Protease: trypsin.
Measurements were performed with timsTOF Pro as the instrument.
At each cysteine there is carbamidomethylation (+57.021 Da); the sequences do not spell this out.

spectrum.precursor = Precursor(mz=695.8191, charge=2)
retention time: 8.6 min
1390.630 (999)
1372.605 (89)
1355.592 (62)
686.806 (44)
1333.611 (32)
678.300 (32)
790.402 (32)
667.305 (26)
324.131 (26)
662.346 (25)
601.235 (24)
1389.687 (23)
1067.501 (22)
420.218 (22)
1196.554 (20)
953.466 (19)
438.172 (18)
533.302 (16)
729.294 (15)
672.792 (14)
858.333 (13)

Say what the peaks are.
y4 (420.218); y5 +L (533.302); y6 +E (662.346); y7 +Q (790.402); y8 +Y (953.466); y9 +N (1067.501); y10 +E (1196.554); y11 +H (1333.611); y11++ (667.305); b3 +GHE (324.131); b4 +N (438.172); b5 +Y (601.235); b6 +Q (729.294); b7 +E (858.333); precursor-H2O++ (686.806); precursor (1390.630)

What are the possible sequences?
GHENYQELSTGR
Probability: 0.99
Alternatives: none found